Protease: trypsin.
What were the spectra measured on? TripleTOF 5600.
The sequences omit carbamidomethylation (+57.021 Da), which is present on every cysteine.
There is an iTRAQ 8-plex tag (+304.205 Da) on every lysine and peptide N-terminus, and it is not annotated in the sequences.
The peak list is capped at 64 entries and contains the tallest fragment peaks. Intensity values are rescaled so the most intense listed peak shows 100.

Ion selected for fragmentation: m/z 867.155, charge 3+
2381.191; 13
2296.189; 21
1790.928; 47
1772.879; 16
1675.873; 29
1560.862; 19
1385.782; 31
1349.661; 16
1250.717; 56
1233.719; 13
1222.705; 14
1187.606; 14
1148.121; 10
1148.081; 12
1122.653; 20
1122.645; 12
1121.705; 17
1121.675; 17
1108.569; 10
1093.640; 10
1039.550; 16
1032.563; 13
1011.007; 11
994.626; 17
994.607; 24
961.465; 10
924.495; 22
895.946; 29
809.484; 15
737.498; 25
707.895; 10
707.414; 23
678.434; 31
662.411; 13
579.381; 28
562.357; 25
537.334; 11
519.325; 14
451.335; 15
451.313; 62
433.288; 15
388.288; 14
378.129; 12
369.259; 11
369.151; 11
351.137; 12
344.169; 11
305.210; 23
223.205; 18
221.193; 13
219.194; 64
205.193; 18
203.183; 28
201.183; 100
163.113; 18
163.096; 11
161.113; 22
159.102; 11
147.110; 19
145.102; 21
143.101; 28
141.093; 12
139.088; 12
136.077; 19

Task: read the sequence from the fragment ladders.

Given a precursor m/z of 867.155 and a charge of 3+, the neutral mass equals 2598.443 Da.

Starting from water plus a proton (19.018), the y series reads from the C-terminus:
y1 451.313: +432.295 = K(+304.21)
y2 579.381: +128.068 = Q
y3 678.434: +99.053 = V
y4 809.484: +131.050 = M
y5 924.495: +115.011 = D
y 1349.661: +425.166 = a gap, not read here
Delta mass, final y ion to intact peptide (MH+): 1249.79 = a gap, not read here

From a start of one proton (1.007), the b ions read from the N-terminal end:
b1 737.498: +736.491 = K(+304.21) with the terminal +304.21
b3 994.607: +257.109 = a gap, perhaps A + W, or E + Q
b4 1122.653: +128.046 = Q
b5 1250.717: +128.064 = Q
b7 1560.862: +310.145 = a gap, perhaps F + Y
b8 1675.873: +115.011 = D

From these steps alone: K(257.109 Da)QQ(310.145 Da)DDMVQK.

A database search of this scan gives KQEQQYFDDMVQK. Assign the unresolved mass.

257.109 = QE (calculated 257.101)
310.145 = YF (calculated 310.132)
Calculated mass 2598.388 Da; observed 2598.443 Da.

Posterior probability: 99%
Matched peaks: imm. Y = 136.077, intact tag = 305.210, b1^2 = 369.259, internal FDD = 378.129, b2^2 = 433.288, y1 = 451.313, y2-NH3 = 562.357, y2 = 579.381, y3 = 678.434, b6^2 = 707.414, b1 = 737.498, y4 = 809.484, b9^2 = 895.946, y5 = 924.495, b10^2 = 961.465, b3 = 994.607, b11^2 = 1011.007, y6 = 1039.550, b4 = 1122.653, b5-NH3 = 1233.719, b5 = 1250.717, y8 = 1349.661, b7 = 1560.862, b8 = 1675.873, b9-H2O = 1772.879, b9 = 1790.928